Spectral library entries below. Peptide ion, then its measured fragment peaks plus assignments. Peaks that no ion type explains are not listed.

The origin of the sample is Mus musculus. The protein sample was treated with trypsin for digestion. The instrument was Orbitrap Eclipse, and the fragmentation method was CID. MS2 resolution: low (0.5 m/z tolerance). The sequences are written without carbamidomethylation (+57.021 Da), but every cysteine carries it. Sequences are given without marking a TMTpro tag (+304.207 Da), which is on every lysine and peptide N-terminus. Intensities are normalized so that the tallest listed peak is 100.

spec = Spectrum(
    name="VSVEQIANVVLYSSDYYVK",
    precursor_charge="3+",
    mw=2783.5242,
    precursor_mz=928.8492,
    m_z=[451.23, 550.47, 622.93, 672.87, 713.25, 729.00, 810.70, 854.38, 876.50, 877.42, 960.73, 969.60, 991.45, 1031.50, 1037.03, 1078.50, 1118.01, 1127.70, 1165.49, 1167.86, 1244.70, 1245.66, 1343.89, 1456.83, 1619.92],
    intensity=[83, 51, 44, 51, 31, 49, 77, 21, 18, 19, 24, 11, 21, 11, 34, 14, 22, 10, 23, 100, 22, 21, 20, 19, 11],
    label=["y(1)", "y(2)", "b(9)++", "b(10)++", "y(3)", "b(11)++", "b(12)++", "b(13)++", "y(4)", "y(12)++", "b(6) or y(14)-H2O++", "y(14)++", "y(5)", "b(7)", "b(16)++", "y(6)", "b(17)++", "b(8)-H2O", "y(7)", "b(18)++", "b(9)", "b(9) M+1", "b(10)", "b(11)", "b(12)"]
)
Probability: 0.99

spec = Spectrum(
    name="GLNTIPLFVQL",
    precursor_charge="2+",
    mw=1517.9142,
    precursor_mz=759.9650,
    m_z=[242.11, 260.06, 359.17, 457.47, 506.30, 690.35, 699.41, 716.54, 750.96, 785.51, 803.61, 1013.63, 1160.68, 1259.75, 1260.63],
    intensity=[2, 4, 3, 3, 2, 1, 2, 72, 3, 1, 100, 7, 9, 21, 2],
    label=["y(2)-H2O", "y(2)", "y(3)", "b(2)-H2O", "y(4)", "b(4)", "y(6)-NH3", "y(6)", "p-H2O++", "b(5)-H2O", "b(5)", "b(7)", "b(8)", "b(9)", "b(9) M+1"]
)
Probability: 0.99